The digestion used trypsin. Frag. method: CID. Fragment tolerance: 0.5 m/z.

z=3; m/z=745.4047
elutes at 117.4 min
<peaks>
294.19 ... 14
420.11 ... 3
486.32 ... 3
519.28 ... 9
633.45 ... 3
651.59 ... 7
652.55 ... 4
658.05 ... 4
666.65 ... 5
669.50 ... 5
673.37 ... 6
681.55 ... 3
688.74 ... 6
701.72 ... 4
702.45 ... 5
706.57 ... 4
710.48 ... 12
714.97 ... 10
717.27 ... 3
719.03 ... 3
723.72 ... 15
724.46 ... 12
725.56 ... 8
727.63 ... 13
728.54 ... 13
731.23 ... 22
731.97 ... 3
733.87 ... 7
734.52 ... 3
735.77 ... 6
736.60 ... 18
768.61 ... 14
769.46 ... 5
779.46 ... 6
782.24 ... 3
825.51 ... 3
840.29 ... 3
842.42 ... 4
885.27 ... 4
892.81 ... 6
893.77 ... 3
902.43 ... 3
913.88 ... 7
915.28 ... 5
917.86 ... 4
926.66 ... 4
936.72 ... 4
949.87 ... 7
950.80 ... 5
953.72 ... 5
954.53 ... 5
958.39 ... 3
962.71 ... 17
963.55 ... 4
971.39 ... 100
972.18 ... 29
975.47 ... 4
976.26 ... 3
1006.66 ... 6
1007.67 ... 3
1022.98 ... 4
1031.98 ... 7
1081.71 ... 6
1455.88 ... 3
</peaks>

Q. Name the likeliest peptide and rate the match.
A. [Carbamyl]-EIQRVVGQQFNIKLEDFK (0.85)

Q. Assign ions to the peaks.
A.
294.19 y2
633.45 y5-H2O
669.50 b5
728.54 b12^2+
768.61 b6
769.46 b6 isotope
779.46 y6
825.51 b7
892.81 y7
893.77 y7 isotope
913.88 b15^2+
936.72 b8-NH3
953.72 b8
971.39 b16^2+
1006.66 y8
1007.67 y8 isotope
1031.98 y17^2+
1081.71 b9
1455.88 b12

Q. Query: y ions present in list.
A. y2, y6, y7, y8 and y17.

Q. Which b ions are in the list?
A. b5, b6, b7, b8, b9, b12, b15 and b16.

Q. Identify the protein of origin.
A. Chromosomal replication initiator protein DnaA (dnaA, P05648), residues 358 to 375.